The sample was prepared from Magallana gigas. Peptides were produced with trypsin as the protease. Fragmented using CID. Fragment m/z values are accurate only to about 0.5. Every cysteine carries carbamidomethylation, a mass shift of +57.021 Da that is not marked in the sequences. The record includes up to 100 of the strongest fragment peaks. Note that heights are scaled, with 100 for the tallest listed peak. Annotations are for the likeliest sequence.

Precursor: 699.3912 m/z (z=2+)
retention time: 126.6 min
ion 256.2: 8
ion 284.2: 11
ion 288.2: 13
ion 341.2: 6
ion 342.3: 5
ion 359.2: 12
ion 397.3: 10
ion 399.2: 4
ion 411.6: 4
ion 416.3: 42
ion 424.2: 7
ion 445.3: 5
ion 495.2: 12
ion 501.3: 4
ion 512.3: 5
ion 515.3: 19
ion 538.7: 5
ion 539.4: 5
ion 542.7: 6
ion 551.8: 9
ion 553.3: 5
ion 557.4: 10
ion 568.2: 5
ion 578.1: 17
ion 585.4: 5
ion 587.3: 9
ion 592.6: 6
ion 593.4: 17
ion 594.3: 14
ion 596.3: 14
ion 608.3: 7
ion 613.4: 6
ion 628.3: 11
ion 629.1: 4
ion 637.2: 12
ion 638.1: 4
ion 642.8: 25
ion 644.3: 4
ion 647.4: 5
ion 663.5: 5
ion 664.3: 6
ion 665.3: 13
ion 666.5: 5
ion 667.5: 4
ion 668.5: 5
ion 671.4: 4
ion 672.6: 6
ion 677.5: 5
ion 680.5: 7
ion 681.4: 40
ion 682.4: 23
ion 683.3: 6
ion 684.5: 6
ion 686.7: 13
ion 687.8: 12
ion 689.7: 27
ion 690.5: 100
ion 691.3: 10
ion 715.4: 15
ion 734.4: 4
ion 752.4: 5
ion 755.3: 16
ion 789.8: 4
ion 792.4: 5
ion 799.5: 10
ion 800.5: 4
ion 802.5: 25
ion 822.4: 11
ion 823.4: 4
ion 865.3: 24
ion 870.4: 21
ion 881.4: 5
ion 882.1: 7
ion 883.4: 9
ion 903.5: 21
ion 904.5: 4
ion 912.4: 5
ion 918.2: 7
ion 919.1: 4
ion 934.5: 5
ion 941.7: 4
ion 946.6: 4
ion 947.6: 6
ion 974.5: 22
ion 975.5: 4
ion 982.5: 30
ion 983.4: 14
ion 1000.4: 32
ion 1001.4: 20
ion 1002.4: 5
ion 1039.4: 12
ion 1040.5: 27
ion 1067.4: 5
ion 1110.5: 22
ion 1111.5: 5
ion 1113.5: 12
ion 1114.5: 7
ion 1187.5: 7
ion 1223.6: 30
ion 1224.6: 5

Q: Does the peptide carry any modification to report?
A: Yes. What should be reported: cyclisation to pyroglutamate on the N-terminus.

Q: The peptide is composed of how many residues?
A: The peptide has 14 residues.

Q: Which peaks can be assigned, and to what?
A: 288.2 (y2); 341.2 (y3-H2O); 359.2 (y3); 399.2 (y4-NH3); 416.3 (y4); 424.2 (b4); 495.2 (b5); 515.3 (y5); 551.8 (y11++); 568.2 (a6); 587.3 (y12++); 596.3 (b6); 628.3 (y6); 629.1 (y6 13C); 665.3 (b7-H2O); 683.3 (b7); 690.5 (precursor-H2O++); 715.4 (y7); 752.4 (b8-H2O); 802.5 (y8); 865.3 (b9-H2O); 883.4 (b9); 903.5 (y9); 904.5 (y9 13C); 974.5 (y10); 975.5 (y10 13C); 982.5 (b10); 983.4 (b10 13C); 1039.4 (b11); 1110.5 (b12); 1111.5 (b12 13C); 1223.6 (b13); 1224.6 (b13 13C)

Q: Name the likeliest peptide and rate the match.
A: [-17.0265]-QLAQATSSLVGAIR (0.99)

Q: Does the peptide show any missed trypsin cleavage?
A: No, none.

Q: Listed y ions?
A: y2, y3, y4, y5, y6, y7, y8, y9, y10, y11 and y12.

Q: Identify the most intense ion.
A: m/z 690.5 corresponds to precursor-H2O++, i.e. the whole peptide after loss of water.